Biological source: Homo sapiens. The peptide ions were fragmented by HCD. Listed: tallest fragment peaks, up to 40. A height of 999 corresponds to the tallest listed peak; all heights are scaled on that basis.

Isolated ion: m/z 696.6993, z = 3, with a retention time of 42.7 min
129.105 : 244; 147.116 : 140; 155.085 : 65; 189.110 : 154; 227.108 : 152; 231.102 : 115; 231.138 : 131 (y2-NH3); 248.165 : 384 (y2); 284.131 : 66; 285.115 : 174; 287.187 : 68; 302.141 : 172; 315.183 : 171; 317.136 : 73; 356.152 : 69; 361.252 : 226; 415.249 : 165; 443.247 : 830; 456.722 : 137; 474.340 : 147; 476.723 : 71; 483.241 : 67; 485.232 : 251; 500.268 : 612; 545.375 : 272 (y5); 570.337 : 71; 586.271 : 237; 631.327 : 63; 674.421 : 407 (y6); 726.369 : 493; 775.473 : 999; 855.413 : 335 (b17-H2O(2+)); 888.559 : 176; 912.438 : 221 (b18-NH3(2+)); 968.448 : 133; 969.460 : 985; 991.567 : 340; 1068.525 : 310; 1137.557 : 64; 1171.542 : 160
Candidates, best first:
1. KSAQGPEEGGVC[Carbamidomethyl]ITEALITK: 60%
Observed mass: 2087.076 Da